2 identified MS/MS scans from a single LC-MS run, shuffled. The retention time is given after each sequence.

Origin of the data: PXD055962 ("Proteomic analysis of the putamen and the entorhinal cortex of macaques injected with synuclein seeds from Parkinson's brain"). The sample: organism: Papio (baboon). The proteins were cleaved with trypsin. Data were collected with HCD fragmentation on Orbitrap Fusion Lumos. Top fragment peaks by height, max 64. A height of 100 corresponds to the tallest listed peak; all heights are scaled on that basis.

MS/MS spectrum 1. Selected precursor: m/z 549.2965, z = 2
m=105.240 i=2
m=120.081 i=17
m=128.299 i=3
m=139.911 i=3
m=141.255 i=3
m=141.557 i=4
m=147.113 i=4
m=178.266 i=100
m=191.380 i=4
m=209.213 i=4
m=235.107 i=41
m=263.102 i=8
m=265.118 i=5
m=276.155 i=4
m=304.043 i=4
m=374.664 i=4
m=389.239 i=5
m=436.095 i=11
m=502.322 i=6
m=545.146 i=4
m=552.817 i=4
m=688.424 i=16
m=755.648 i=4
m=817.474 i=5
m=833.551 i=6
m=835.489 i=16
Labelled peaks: y1 = 147.113, y2 = 276.155, y3 = 389.239, y4 = 502.322, y6 = 688.424, y7 = 835.489, b2 = 263.102, y7-18 = 817.474, a2 = 235.107, F immonium = 120.081
Candidate: DFFSVIIEK
Confidence: confident
RT: 76.2 min

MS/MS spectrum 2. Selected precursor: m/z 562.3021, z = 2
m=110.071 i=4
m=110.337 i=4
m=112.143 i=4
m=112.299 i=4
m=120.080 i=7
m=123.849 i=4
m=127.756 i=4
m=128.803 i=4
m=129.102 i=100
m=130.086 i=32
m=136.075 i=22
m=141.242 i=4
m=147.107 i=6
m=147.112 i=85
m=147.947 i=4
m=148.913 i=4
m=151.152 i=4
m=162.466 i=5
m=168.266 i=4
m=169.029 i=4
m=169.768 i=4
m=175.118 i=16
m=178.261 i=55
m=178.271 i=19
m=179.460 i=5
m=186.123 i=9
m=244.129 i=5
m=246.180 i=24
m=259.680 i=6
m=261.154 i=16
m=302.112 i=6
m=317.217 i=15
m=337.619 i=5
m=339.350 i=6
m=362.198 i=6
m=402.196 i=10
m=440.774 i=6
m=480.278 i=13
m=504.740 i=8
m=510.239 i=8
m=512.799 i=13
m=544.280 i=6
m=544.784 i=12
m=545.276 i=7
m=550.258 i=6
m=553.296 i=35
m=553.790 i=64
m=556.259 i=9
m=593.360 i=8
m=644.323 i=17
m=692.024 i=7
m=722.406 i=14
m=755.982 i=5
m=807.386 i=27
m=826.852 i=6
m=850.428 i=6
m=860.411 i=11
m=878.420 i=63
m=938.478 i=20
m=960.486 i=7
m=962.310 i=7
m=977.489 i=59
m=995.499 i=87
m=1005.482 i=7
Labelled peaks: y1 = 147.112, y2 = 246.180, y3 = 317.217, y4 = 480.278, y5 = 593.360, y6 = 722.406, y8 = 938.478, y9 = 995.499, b2 = 186.123, b4 = 402.196, b6 = 644.323, b7 = 807.386, b8 = 878.420, b9 = 977.489, y1-18 = 129.102, y1-17 = 130.086, b8-18 = 860.411, a8 = 850.428, p-18^2 = 553.296, p-17^2 = 553.790, Y immonium = 136.075
Candidate: KGTDELYAVK
Confidence: confident
RT: 26.3 min